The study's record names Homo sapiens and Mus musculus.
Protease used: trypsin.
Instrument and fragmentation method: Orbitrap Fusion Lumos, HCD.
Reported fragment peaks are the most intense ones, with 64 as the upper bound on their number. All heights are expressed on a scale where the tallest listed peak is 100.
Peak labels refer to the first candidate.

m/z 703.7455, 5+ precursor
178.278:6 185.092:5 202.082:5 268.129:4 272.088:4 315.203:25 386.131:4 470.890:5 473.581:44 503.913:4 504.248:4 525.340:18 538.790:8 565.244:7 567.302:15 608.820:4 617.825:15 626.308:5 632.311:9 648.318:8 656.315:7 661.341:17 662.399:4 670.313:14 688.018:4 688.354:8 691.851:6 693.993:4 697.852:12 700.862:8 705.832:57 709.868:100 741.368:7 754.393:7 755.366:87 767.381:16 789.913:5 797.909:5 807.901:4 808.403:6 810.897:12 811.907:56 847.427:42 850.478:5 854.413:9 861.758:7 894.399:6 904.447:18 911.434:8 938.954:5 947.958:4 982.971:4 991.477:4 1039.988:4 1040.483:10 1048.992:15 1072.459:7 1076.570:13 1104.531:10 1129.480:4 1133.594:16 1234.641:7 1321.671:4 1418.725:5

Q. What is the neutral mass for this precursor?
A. Take the m/z, subtract 1.00728, multiply what remains by 5, and you get 3513.691 Da.

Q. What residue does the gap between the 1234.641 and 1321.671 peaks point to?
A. The gap is 87.030, which matches serine (S), residue mass 87.032.

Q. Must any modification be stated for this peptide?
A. None.

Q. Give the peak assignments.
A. {"185.092": "int. PS", "202.082": "int. NS", "315.203": "y3", "470.890": "b12 3+", "473.581": "y14 3+", "503.913": "b13 3+", "504.248": "b13 3+ iso1", "525.340": "y5", "538.790": "y10 2+", "565.244": "b9 2+", "567.302": "y11 2+", "608.820": "y12-H2O 2+", "617.825": "y12 2+", "632.311": "b17 3+", "661.341": "y13 2+", "662.399": "y6", "670.313": "b11 2+", "700.862": "y14-H2O 2+", "705.832": "b12 2+", "709.868": "y14 2+", "755.366": "b13 2+", "767.381": "y15 2+", "810.897": "y16 2+", "811.907": "b14 2+", "847.427": "b15 2+", "850.478": "y8", "854.413": "y17 2+", "904.447": "b16 2+", "911.434": "y18 2+", "938.954": "b17-H2O 2+", "947.958": "b17 2+", "982.971": "b18-NH3 2+", "991.477": "b18 2+", "1039.988": "b19-H2O 2+", "1040.483": "b19-NH3 2+", "1048.992": "b19 2+", "1072.459": "b8", "1076.570": "y10", "1129.480": "b9", "1133.594": "y11", "1234.641": "y12", "1321.671": "y13", "1418.725": "y14"}

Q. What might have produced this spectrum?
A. DHRFEYSHGPIAVLANSSDPSTGPESTHPLPAK
ID confidence: secure